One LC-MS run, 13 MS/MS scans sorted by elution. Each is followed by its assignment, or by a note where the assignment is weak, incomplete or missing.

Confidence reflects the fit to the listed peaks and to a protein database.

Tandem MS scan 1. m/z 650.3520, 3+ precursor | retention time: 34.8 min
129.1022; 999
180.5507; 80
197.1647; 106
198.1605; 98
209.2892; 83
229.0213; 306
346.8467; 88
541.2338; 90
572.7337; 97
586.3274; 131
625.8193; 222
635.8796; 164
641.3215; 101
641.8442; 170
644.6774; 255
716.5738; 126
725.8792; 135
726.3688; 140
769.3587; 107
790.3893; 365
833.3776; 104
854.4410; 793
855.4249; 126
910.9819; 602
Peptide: KLKEAETRAEFAERTVA
Match probability: 90%
Modified residues: none; Mass error: -1.9 ppm; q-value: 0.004
Assignments:
625.8193 y11++
725.8792 y13++
790.3893 y14++
854.4410 y15++
910.9819 y16++
644.6774 precursor-NH3+++

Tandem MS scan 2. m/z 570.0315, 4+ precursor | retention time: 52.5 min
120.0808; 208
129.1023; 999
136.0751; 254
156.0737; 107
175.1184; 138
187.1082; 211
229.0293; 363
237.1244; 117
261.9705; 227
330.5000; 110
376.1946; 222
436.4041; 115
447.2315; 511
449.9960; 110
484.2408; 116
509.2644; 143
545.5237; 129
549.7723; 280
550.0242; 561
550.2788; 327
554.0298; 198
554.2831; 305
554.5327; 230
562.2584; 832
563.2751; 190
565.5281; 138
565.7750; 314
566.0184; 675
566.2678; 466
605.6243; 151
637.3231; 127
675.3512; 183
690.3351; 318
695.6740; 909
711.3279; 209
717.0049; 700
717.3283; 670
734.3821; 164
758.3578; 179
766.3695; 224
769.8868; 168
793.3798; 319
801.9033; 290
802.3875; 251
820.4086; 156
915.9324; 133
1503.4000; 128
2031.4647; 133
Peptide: KWREEQM[+15.9949]ERLEALDANSR
Match probability: 90%
Modified residues: oxidation on M7; Mass error: +0.1 ppm; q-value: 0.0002
Assignments:
175.1184 y1
376.1946 y3
447.2315 y4
562.2584 y5
675.3512 y6
637.3231 y11++
717.0049 y17+++
766.3695 b11++
801.9033 b12++
915.9324 b14++
793.3798 b12-NH3++
554.0298 precursor-CH4SO++++
565.5281 precursor-H2O++++
565.7750 precursor-NH3++++
554.2831 precursor-CH4SO++++ isotope
554.5327 precursor-CH4SO++++ 2nd isotope

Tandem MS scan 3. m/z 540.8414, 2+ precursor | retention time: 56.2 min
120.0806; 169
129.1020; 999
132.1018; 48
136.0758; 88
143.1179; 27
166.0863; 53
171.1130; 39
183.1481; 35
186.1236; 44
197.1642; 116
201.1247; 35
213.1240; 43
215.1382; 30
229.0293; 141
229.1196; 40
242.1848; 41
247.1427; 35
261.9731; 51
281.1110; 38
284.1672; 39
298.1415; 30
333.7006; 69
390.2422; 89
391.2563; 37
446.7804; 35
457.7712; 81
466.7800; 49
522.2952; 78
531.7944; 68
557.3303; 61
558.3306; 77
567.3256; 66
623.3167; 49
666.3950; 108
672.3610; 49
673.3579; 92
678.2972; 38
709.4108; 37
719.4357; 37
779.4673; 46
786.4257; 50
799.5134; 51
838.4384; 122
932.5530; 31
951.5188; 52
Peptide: KTISHVIIGL
Match probability: 98%
Modified residues: none; Mass error: -1.9 ppm; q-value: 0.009
Assignments:
132.1018 y1
567.3256 b5
284.1672 b5++
666.3950 b6
333.7006 b6++
390.2422 b7++
446.7804 b8++
171.1130 y2-H2O
213.1240 b2-NH3
932.5530 b9-NH3
466.7800 b9-NH3++

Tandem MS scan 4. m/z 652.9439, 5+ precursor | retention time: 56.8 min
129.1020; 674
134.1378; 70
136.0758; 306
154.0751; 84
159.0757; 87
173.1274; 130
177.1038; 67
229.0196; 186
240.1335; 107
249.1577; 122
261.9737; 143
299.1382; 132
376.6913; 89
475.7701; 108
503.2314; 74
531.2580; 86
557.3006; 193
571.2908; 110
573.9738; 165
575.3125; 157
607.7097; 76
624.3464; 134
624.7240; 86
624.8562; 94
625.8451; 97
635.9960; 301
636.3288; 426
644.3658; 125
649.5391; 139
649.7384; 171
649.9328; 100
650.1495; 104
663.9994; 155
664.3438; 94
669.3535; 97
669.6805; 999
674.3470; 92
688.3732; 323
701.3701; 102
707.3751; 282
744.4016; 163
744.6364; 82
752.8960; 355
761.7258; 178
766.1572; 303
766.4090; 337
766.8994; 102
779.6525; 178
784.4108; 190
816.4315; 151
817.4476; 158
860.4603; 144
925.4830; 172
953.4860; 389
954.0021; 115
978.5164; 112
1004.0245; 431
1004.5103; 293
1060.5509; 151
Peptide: KETQKSIYYITGESKEQVANSAFVERVR
Match probability: 90%
Modified residues: none; Mass error: -0.2 ppm; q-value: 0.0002
Assignments:
624.3464 y11++
688.3732 y12++
752.8960 y13++
860.4603 y15++
573.9738 y15+++
953.4860 y17++
635.9960 y17+++
1004.0245 y18++
669.6805 y18+++
1060.5509 y19++
707.3751 y19+++
761.7258 y20+++
925.4830 y24+++
978.5164 b8
571.2908 b9++
240.1335 b2-H2O
669.3535 b11-H2O++
649.5391 precursor-NH3^5
159.0757 internal TG
136.0758 Imm-Y
636.3288 y17+++ isotope
649.7384 precursor-NH3^5 isotope

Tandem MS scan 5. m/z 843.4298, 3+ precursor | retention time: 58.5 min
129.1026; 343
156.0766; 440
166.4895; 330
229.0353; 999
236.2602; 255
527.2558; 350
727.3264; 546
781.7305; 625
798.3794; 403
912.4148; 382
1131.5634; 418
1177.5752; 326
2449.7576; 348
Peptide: KKIYQNIQDGSLDLNAAESGVQH
Match probability: 90%
Modified residues: none; Mass error: +0.4 ppm; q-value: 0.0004
Assignments:
156.0766 y1
527.2558 y5
727.3264 y7
798.3794 y8
912.4148 y9
129.1026 b2++

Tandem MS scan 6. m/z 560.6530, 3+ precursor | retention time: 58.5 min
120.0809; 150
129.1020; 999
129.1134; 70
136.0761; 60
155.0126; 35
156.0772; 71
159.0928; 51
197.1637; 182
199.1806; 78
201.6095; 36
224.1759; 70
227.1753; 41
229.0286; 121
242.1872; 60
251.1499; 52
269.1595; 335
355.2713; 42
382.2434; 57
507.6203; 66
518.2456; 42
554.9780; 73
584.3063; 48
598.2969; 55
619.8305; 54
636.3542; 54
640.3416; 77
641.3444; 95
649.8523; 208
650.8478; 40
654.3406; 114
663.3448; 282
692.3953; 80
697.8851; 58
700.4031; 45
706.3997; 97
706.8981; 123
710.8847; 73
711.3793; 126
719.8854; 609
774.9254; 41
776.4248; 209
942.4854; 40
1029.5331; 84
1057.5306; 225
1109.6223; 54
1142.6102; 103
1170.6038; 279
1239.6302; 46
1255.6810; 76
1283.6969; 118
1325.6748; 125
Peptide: KLLSESNERLQLHL
Match probability: 99%
Modified residues: none; Mass error: +0.3 ppm; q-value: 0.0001
Assignments:
269.1595 y2
382.2434 y3
1109.6223 y9
619.8305 y10++
1325.6748 y11
663.3448 y11++
719.8854 y12++
776.4248 y13++
242.1872 b2
355.2713 b3
649.8523 b11++
706.3997 b12++
774.9254 b13++
251.1499 y2-H2O
654.3406 y11-H2O++
710.8847 y12-H2O++
711.3793 y12-NH3++
224.1759 b2-H2O
641.3444 b6-NH3
697.8851 b12-NH3++
554.9780 precursor-NH3+++
199.1806 internal LL-CO
227.1753 internal LL
129.1134 Imm-R
706.8981 b12++ isotope

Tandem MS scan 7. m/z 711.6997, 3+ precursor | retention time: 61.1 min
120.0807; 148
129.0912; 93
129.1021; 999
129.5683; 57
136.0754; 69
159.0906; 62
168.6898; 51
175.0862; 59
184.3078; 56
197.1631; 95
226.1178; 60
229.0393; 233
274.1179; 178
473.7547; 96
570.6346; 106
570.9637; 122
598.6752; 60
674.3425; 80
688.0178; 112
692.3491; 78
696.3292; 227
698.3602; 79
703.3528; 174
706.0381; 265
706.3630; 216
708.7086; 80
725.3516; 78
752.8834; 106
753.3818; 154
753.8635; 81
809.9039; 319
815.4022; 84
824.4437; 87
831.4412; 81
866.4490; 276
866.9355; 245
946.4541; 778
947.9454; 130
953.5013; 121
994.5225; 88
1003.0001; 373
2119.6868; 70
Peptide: KLC[+57.0215]LNIC[+57.0215]VGESGDRLTRAA
Match probability: 90%
Modified residues: carbamidomethylation on C3 and carbamidomethylation on C7; Mass error: -2.7 ppm; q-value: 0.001
Assignments:
473.7547 y9++
696.3292 y13++
752.8834 y14++
809.9039 y15++
866.4490 y16++
946.4541 y17++
1003.0001 y18++
706.0381 precursor-NH3+++
753.3818 y14++ isotope

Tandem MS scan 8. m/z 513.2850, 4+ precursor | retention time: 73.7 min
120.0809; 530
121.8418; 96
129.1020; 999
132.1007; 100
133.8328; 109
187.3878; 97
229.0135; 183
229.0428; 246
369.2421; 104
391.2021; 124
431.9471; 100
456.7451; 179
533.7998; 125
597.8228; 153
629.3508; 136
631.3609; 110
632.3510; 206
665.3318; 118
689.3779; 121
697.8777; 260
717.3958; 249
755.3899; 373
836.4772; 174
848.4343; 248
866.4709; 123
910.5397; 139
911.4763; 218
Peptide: KLIWDSLEERIINRQH
Match probability: 90%
Modified residues: none; Mass error: -0.5 ppm; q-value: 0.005
Assignments:
597.8228 y9++
697.8777 y11++
755.3899 y12++
848.4343 y13++
632.3510 b15+++
689.3779 y11-NH3++

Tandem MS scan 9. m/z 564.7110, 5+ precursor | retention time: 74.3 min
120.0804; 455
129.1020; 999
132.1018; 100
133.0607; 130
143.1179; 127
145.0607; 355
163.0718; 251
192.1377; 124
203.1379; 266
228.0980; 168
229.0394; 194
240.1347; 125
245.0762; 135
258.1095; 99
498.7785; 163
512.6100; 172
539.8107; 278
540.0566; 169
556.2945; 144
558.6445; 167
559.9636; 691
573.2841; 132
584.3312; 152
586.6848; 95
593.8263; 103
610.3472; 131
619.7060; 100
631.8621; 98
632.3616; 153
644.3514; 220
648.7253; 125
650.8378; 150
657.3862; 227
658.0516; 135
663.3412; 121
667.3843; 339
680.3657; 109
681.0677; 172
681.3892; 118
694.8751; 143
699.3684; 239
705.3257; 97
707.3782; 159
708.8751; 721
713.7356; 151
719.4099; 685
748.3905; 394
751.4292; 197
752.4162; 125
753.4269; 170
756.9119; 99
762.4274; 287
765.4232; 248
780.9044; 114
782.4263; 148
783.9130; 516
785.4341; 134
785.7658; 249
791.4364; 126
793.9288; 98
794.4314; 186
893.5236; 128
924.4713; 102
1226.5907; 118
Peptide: KELSDIAHRIVAPGKGILAADESTGSIA
Match probability: 90%
Modified residues: none; Mass error: -0.1 ppm; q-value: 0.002
Assignments:
203.1379 y2
573.2841 b5
631.8621 b11++
667.3843 b12++
893.5236 b17++
657.3862 b19+++
681.0677 b20+++
719.4099 b21+++
762.4274 b22+++
791.4364 b23+++
240.1347 b2-H2O

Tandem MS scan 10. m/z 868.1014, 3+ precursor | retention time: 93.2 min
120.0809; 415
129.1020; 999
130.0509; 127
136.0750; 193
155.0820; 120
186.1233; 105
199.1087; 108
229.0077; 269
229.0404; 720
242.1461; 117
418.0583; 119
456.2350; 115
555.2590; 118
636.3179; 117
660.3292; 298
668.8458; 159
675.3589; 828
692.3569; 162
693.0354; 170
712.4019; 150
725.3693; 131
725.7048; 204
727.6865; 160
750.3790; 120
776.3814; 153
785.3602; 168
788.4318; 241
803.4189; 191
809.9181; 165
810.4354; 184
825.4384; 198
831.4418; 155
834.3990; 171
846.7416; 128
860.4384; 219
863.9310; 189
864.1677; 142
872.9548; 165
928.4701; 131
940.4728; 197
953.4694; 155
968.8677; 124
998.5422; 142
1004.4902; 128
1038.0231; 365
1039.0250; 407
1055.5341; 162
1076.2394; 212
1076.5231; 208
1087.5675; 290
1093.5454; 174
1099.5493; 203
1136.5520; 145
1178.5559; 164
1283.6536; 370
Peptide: KQLENVLDDLDPESAM[+15.9949]LPAGFRQ
Match probability: 90%
Modified residues: oxidation on M16; Mass error: +3.0 ppm; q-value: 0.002
Assignments:
675.3589 y6
788.4318 y7
1093.5454 y10
660.3292 y12++
712.4019 b6
1055.5341 b9
1283.6536 b11
834.3990 b15++
130.0509 y1-NH3
1076.5231 y10-NH3
120.0809 b2-H2O++
1004.4902 b18-NH3++

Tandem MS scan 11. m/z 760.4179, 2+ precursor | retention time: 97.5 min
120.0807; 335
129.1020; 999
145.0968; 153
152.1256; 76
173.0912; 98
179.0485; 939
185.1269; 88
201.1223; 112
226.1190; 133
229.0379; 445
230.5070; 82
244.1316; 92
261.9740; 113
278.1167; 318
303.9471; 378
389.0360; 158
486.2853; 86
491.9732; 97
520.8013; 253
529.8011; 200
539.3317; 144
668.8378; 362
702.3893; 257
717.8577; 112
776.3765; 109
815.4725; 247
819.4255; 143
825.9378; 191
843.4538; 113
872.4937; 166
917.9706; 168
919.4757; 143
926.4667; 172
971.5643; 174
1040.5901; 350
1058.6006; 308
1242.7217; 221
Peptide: KFGANAILGVSLAVC[+57.0215]
Match probability: 99%
Modified residues: carbamidomethylation on C15; Mass error: -1.0 ppm; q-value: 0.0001
Assignments:
179.0485 y1
278.1167 y2
702.3893 b7
815.4725 b8
872.4937 b9
971.5643 b10
486.2853 b10++
1058.6006 b11
529.8011 b11++
1242.7217 b13
1040.5901 b11-H2O
520.8013 b11-H2O++
185.1269 internal AI
201.1223 internal SL
120.0807 Imm-F

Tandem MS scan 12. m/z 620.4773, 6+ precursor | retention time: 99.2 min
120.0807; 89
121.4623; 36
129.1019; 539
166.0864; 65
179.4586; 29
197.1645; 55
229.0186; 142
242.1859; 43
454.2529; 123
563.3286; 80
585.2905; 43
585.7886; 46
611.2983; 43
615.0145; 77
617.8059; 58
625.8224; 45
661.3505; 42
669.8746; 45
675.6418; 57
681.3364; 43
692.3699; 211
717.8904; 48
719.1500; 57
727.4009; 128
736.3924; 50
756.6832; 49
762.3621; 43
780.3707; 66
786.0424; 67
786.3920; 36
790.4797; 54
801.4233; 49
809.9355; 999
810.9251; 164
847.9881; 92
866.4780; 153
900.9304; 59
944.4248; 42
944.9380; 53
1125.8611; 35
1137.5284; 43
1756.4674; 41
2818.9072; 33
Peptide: KTRPDGNC[+57.0215]FYRAFGFSHLEALLDDSKELQRF
Match probability: 60%
Assignments:
166.0864 y1
563.3286 y4
692.3699 y5
454.2529 y7++
625.8224 y10++
717.8904 y12++
944.4248 b16-NH3++
120.0807 Imm-F

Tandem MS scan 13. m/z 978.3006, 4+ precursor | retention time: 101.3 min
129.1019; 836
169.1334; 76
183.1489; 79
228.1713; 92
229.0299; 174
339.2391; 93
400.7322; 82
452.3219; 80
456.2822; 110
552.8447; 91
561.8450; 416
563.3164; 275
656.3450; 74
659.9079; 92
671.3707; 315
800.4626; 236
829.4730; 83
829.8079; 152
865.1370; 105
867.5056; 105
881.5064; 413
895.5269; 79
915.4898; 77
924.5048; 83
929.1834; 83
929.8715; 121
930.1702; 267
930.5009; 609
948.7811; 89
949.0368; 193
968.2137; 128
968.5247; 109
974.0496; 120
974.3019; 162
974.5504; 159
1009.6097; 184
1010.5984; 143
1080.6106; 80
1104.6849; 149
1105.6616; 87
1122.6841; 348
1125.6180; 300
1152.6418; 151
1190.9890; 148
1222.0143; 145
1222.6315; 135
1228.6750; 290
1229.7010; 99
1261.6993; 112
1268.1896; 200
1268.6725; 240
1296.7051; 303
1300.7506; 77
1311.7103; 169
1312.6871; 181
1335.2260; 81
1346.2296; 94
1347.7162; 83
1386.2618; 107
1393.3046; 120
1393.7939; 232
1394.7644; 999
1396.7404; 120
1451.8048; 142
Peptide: KVLDSGAPIKIPVGPETLGRIMNVIGEPIDERGPIKT
Match probability: 90%
Modified residues: none; Mass error: -0.7 ppm; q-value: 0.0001
Assignments:
800.4626 y7
400.7322 y7++
915.4898 y8
1125.6180 y10
563.3164 y10++
1311.7103 y12
656.3450 y12++
1268.1896 y23++
1296.7051 y24++
1346.2296 y25++
1394.7644 y26++
930.1702 y26+++
228.1713 b2
456.2822 b4
671.3707 b7
881.5064 b9
1009.6097 b10
1122.6841 b11
561.8450 b11++
659.9079 b13++
829.4730 b24+++
1393.3046 b27++
929.1834 b27+++
1080.6106 b31+++
1386.2618 y26-NH3++
1104.6849 b11-H2O
1105.6616 b11-NH3
552.8447 b11-H2O++
974.0496 precursor-NH3++++
339.2391 internal PIK
452.3219 internal PIKI
829.8079 b24+++ isotope
930.5009 y26+++ isotope
974.3019 precursor-NH3++++ isotope
974.5504 precursor-NH3++++ 2nd isotope

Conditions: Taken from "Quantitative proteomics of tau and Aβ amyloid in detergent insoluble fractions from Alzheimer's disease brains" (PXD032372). The sample originates from Homo sapiens. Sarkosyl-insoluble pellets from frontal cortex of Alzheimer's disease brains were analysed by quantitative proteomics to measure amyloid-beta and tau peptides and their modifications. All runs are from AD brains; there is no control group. Recorded for this sample: material: frontal cortex; clinical group: Alzheimer's disease. Proteins were proteolysed with Lys-N. Acquisition: HCD on Orbitrap Eclipse.